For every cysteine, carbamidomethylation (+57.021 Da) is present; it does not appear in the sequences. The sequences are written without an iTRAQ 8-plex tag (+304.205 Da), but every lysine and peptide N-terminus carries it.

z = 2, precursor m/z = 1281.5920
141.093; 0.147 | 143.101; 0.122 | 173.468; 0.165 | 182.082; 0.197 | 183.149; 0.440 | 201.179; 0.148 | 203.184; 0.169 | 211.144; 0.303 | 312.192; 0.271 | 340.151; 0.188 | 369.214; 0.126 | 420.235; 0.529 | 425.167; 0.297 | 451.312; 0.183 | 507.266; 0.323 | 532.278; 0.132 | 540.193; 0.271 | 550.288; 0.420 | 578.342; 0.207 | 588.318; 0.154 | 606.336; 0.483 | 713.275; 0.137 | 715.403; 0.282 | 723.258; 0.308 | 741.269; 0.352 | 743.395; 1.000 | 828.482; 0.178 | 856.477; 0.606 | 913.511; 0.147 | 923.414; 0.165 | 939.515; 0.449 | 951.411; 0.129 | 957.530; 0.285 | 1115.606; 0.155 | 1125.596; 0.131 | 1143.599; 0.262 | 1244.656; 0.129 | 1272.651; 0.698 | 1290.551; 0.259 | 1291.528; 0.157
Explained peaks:
- y1, 182.082
- y3, 340.151
- y5, 550.288
- y13, 1290.551
- b1, 420.235
- b2, 507.266
- b3, 606.336
- b4, 743.395
- b5, 856.477
- b6, 957.530
- b7, 1143.599
- b8, 1272.651
- y5-H2O, 532.278
- b3-H2O, 588.318
- b6-H2O, 939.515
- b7-H2O, 1125.596
- a3, 578.342
- a4, 715.403
- a5, 828.482
- a7, 1115.606
- a8, 1244.656
- int. PL-CO, 183.149
- int. PL, 211.144
- int. PLT, 312.192
- int. PLTG, 369.214
- int. PPDD, 425.167
- int. PPDDD, 540.193
Assignment: DSVHLTWEPPDDDGGSPLTGY
Match probability: 0.99
Theoretical neutral mass: 2561.1865 Da | Cleavages seen: 11 of 20

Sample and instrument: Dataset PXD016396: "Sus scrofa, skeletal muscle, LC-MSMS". Organism: Sus scrofa domesticus. Digested with trypsin. Acquired on Orbitrap Fusion with HCD.